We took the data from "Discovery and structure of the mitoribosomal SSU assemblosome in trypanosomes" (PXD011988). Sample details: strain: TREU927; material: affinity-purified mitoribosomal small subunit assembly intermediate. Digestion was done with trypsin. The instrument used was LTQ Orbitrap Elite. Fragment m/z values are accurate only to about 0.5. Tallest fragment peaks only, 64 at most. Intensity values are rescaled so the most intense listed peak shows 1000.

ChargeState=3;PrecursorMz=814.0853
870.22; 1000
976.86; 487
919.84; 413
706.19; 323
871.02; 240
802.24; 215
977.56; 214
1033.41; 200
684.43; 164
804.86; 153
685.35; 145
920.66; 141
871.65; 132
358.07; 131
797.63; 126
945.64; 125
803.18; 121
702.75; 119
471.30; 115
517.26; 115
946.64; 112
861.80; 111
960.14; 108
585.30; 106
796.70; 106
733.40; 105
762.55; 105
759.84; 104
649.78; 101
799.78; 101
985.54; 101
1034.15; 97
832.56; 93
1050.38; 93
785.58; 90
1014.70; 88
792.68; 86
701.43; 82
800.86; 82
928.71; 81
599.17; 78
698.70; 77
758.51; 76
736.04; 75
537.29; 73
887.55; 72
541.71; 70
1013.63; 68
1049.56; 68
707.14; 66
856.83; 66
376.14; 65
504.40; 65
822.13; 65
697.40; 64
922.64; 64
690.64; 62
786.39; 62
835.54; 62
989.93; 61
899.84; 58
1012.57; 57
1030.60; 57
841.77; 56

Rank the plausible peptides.
EDMLNVTNIITNC[Carbamidomethyl]PHALPIFK
Assignment confidence: 99%

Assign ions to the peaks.
| m/z | ion |
|---|---|
| 358.07 | b3-H2O |
| 376.14 | b3 |
| 471.30 | y12^3+ or b4-H2O |
| 504.40 | y4 |
| 585.30 | b5-H2O |
| 649.78 | y11^2+ |
| 706.19 | y12^2+ |
| 759.84 | b13^2+ |
| 762.55 | y13^2+ |
| 870.22 | y15^2+ |
| 919.84 | y16^2+ |
| 922.64 | y8 |
| 960.14 | b17-H2O^2+ |
| 976.86 | y17^2+ |
| 1012.57 | b9-H2O |
| 1030.60 | b9 |
| 1033.41 | y18^2+ |

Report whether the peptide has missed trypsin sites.
Zero.

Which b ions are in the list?
b3, b9 and b13.

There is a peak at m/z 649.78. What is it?
The peak at m/z 649.78 is y11^2+: the last 11 residues (TNCPHALPIFK), charge 2+.